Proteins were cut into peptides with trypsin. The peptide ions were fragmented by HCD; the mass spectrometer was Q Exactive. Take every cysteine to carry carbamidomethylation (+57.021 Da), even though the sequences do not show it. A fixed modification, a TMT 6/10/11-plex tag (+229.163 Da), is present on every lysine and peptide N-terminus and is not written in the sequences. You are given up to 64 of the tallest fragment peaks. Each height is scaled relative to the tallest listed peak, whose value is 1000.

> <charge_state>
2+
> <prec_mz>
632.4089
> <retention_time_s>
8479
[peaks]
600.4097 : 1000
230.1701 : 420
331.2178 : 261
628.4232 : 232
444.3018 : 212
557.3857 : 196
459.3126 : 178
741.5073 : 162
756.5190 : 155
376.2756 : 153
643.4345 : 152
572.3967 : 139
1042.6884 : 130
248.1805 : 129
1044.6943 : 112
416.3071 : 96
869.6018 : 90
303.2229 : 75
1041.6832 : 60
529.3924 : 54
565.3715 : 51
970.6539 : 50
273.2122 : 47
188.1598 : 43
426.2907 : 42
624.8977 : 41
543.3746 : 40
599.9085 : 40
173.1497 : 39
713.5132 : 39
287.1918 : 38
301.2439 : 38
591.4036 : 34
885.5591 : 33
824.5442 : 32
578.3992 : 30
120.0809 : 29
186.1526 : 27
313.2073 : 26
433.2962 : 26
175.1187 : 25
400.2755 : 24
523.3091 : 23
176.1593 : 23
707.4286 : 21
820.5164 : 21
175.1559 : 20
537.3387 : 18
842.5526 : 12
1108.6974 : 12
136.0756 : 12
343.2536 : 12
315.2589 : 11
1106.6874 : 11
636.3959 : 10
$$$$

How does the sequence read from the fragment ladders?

Precursor (2+) at m/z 632.4089: neutral mass 1262.803 Da.

From the C-terminus, the y series, with water plus one proton (19.018) as its origin:
y1 376.2756: +357.2578 = K(+229.16)
y2 523.3091: +147.0335 = M(+15.99)
y3 636.3959: +113.0868 = L/I
y4 707.4286: +71.0327 = A
y5 820.5164: +113.0878 = L/I
Beyond the last y ion, up to the whole peptide (MH+): 443.29 = a mass that would fit L/I + T, after taking off the terminal +229.16

b fragments, read from the N-terminus, starting with one proton (1.007):
b1 331.2178: +330.2105 = T with the terminal +229.16
b2 444.3018: +113.0840 = L/I
b3 557.3857: +113.0839 = L/I
b4 628.4232: +71.0375 = A
b5 741.5073: +113.0841 = L/I
(MH+ - H2O) less the final b ion: 504.29 = a mass that would fit K(+229.16) + M(+15.99)

Record: peptide TILALM(ox)K, matched; mass 1262.804 Da, calculated. Caveat: nothing in these steps tells L from I.

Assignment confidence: secure
Labelled peaks:
376.2756: y1
523.3091: y2
636.3959: y3
707.4286: y4
820.5164: y5
331.2178: b1
444.3018: b2
557.3857: b3
628.4232: b4
741.5073: b5
459.3126: y2-CH4SO
572.3967: y3-CH4SO
643.4345: y4-CH4SO
756.5190: y5-CH4SO
869.6018: y6-CH4SO
426.2907: b2-H2O
824.5442: b6-CH4SO
303.2229: a1
416.3071: a2
529.3924: a3
713.5132: a5
600.4097: parent-CH4SO++
230.1701: tag ion